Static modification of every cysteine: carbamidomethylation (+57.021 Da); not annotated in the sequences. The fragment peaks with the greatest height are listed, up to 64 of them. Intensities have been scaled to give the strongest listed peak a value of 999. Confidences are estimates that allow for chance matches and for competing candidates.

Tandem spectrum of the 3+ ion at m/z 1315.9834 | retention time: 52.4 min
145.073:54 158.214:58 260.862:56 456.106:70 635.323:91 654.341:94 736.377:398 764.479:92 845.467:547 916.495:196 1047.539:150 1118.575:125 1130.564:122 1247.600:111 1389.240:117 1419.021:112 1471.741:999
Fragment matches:
ion	m/z
y7	635.323
y9 +PI	845.467
y10 +A	916.495
y11 +M	1047.539
y12 +A	1118.575
y15 +PQQ	1471.741
y15++	736.377
b10	1130.564
Leading candidate: VDKETLEMLASLGMSDTPGISAVEPQQAMAPIAAFGGGR (60%)

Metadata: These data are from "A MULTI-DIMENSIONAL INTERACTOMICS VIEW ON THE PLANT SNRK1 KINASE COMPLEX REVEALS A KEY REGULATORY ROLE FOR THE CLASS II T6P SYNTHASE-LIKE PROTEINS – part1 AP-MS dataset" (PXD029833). The sample was sourced from Arabidopsis thaliana. GSrhino tag affinity purification on IgG magnetic beads from total protein extracts (some with DSP cross-linking or digitonin, or TAP), on-bead or in-solution Trypsin/Lys-C digestion, label-free LC-MS/MS on LTQ Orbitrap Velos or Q Exactive. Protein digestion was performed with trypsin.